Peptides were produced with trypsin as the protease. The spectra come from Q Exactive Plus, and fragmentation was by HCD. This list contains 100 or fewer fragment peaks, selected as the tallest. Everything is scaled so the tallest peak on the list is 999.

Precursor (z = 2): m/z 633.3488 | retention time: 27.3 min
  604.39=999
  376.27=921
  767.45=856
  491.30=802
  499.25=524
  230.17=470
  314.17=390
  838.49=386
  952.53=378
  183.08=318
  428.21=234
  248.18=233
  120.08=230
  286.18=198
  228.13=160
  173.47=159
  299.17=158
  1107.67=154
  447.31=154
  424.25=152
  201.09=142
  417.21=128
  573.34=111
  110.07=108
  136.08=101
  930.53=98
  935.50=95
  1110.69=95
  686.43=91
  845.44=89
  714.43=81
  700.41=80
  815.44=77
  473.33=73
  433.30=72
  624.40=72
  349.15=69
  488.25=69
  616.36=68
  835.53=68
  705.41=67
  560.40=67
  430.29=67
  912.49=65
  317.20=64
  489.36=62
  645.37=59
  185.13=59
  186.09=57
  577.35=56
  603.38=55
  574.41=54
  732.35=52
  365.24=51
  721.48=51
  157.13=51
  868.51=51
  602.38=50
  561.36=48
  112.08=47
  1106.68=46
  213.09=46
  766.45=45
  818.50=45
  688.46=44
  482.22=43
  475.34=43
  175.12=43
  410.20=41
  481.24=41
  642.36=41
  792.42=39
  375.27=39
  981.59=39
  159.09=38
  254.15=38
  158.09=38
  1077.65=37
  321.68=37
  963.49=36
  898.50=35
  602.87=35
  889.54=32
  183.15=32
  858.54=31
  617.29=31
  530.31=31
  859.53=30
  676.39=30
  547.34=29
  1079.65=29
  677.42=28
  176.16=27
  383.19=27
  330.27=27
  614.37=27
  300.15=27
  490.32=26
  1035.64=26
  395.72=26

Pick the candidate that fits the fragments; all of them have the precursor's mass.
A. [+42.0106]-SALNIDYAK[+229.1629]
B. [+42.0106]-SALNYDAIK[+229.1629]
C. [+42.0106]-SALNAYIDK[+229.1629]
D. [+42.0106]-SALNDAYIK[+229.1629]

C, that is, [+42.0106]-SALNAYIDK[+229.1629].

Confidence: very strong, 99%
Matched peaks:
mz,ion
376.27,y1
491.30,y2
604.39,y3
767.45,y4
838.49,y5
952.53,y6
201.09,b2
314.17,b3
428.21,b4
499.25,b5
935.50,y6-NH3
183.08,b2-H2O
410.20,b4-H2O
481.24,b5-H2O
482.22,b5-NH3
286.18,a3
157.13,AL-CO internal
158.09,NA-CO internal
185.13,AL internal
186.09,NA internal
228.13,LN internal
299.17,ALN internal
349.15,NAY internal
136.08,imm Y
230.17,whole tag